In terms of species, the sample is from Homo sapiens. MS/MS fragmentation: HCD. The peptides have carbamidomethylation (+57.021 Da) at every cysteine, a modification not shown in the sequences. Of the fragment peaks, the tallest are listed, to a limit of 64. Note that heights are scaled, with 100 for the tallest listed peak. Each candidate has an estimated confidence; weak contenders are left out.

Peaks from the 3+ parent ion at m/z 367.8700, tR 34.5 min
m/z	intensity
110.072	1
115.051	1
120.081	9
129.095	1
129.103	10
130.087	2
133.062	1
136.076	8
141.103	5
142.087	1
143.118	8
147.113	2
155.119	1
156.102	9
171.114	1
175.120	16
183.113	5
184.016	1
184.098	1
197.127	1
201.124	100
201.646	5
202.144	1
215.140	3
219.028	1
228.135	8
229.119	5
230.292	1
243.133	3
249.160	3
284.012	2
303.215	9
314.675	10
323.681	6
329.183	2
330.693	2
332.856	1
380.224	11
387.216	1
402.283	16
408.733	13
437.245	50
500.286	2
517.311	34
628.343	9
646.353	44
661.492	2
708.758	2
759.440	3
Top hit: DIGGLEDVKR, probability 99%
Modifications: none
Chemical formula: C46H80N14O17
Monoisotopic mass: 1100.5826 Da
Cleavages seen: 8 of 9
Peaks accounted for: 115.051 -> internal GG, 143.118 -> internal IG-CO, 171.114 -> internal IG, 175.120 -> y1, 201.124 -> a2, 201.646 -> y3²⁺, 215.140 -> internal LE-CO, 228.135 -> internal IGG, 229.119 -> b2, 243.133 -> internal LE, 303.215 -> y2, 314.675 -> y5-H2O²⁺, 323.681 -> y5²⁺, 380.224 -> y6²⁺, 402.283 -> y3, 408.733 -> y7²⁺, 437.245 -> y8²⁺, 500.286 -> y4-NH3, 517.311 -> y4, 628.343 -> y5-H2O, 646.353 -> y5, 759.440 -> y6